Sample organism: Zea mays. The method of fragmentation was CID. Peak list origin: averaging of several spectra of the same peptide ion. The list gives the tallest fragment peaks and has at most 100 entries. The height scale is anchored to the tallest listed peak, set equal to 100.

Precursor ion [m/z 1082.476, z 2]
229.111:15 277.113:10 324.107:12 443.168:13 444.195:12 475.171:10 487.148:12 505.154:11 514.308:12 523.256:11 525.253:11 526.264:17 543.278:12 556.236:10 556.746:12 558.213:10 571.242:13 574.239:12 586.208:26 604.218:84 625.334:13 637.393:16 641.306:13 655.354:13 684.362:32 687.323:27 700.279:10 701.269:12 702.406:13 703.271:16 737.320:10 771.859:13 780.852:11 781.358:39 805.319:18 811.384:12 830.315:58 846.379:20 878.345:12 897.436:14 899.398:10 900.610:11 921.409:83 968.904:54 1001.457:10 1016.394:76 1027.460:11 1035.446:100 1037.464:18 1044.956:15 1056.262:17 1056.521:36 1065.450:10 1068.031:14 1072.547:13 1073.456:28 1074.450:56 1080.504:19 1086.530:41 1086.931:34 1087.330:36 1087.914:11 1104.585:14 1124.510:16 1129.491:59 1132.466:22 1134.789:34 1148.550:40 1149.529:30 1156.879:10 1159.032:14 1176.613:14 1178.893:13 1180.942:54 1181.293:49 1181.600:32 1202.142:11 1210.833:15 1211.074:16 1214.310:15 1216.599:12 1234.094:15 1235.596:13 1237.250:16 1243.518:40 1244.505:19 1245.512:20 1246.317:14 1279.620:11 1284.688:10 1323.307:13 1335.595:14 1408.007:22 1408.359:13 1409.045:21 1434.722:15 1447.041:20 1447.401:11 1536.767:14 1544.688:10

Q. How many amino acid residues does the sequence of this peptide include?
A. A total of 17 residues.

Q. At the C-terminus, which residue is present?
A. Arginine [R].

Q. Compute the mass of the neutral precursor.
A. Neutral mass: 2162.937 Da; formula: (m/z − 1.00728) × 2.

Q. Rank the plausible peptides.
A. VEMDEPEWINPNADYWR, 99%

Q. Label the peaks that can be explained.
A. 1035.446: y8, 604.218: b5, 921.409: y7, 1016.394: b8, 1129.491: b9, 830.315: b7, 1243.518: b10, 1148.550: y9, 1073.456: p-H2O++, 586.208: b5-H2O, 1245.512: b10 2nd isotope, 1244.505: b10 isotope, 526.264: int PEWI, 229.111: b2, 771.859: y12-H2O++, 701.269: b6, 780.852: y12++, 505.154: int EMDE, 475.171: b4

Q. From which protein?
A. Oil body-associated protein 2B (OBAP2B, B6UI56), residues 212 to 228.